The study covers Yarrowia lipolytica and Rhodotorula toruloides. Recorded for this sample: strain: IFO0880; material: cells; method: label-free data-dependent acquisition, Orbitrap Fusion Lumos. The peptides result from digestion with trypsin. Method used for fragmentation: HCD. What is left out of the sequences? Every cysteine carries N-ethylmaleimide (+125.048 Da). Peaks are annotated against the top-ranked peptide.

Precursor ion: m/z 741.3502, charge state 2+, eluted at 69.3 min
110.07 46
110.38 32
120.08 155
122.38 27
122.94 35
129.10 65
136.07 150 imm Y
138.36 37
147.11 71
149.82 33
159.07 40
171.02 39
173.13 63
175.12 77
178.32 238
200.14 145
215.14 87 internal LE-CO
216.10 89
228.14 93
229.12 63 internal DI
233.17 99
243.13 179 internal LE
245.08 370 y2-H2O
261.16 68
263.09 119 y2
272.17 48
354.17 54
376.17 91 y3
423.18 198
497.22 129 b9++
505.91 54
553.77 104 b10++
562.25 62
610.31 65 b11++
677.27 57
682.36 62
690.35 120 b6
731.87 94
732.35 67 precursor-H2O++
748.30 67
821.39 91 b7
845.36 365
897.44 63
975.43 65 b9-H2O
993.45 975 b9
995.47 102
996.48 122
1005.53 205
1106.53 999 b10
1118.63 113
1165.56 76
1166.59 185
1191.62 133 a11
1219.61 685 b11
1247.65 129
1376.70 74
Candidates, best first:
1) RLGAYEMGDILED	very likely
PTMs: none
Elemental formula: C63H100N16O23S
Calculated mass: 1480.6868 Da
Backbone bonds with an ion: 5 of 12
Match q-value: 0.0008
Neutral mass: 1480.686 Da
Order taken from the database: R1-E6, G8-D9, E12-D13